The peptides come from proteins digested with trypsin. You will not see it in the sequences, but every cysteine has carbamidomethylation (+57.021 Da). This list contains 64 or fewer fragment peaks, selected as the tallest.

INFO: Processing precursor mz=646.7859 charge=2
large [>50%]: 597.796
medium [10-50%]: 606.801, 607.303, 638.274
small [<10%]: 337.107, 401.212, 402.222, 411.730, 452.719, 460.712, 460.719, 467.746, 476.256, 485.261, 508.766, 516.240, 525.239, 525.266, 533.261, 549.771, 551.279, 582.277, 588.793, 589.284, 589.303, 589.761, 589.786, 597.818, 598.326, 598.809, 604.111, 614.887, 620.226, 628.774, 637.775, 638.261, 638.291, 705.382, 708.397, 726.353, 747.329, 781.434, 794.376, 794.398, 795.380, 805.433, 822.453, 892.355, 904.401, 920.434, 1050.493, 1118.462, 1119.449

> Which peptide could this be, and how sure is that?
* NEEPVRS[+79.9663]PER, probability 99%

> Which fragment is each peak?
| m/z | ion |
|---|---|
| 401.212 | y3+ +PER |
| 920.434 | y7+ |
| 460.719 | y7++ |
| 525.239 | y8++ +E |
| 589.761 | y9++ +E |
| 892.355 | b7+ |
| 822.453 | y7-H3PO4+ |
| 411.730 | y7-H3PO4++ |
| 476.256 | y8-H3PO4++ |
| 516.240 | y8-H2O++ |
| 794.376 | b7-H3PO4+ |
| 597.796 | p-H3PO4++ |
| 637.775 | p-H2O++ |
| 638.274 | p-NH3++ |

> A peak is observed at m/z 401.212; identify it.
The peak at m/z 401.212 is the ion y3+, which here means the last 3 residues (PER), charge 1+.

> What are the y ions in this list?
y3, y7, y8 and y9.

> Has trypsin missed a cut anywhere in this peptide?
1 missed, following R6.

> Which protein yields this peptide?
SWI/SNF complex subunit SMARCC1 (SMARCC1, Q92922), residues 304 to 313.